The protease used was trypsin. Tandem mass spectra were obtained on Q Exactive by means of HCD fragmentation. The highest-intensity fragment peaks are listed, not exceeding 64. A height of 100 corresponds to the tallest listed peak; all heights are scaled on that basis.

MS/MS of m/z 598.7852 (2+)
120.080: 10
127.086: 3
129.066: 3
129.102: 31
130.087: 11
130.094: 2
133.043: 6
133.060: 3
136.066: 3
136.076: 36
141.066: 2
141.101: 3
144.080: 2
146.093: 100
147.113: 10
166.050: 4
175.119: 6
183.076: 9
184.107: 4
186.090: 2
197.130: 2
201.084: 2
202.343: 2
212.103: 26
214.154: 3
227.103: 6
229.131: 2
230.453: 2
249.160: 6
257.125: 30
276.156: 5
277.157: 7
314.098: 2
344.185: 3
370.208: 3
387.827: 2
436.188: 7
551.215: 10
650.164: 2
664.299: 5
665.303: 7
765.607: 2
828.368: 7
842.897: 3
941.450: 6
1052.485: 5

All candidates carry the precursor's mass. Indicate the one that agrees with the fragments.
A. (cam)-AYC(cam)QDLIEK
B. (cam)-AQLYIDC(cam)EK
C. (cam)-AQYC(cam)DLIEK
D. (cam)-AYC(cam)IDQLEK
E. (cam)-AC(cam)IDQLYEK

Answer: B
Matched b and y ions per candidate: 3 for A, 8 for B, 4 for C, 3 for D and 3 for E.

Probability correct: 90%
Annotated peaks: 147.113 y1, 276.156 y2, 436.188 y3, 551.215 y4, 664.299 y5, 129.066 b1, 257.125 b2, 370.208 b3, 129.102 y1-H2O, 130.087 y1-NH3, 229.131 a2, 133.043 immonium C(cam), 136.076 immonium Y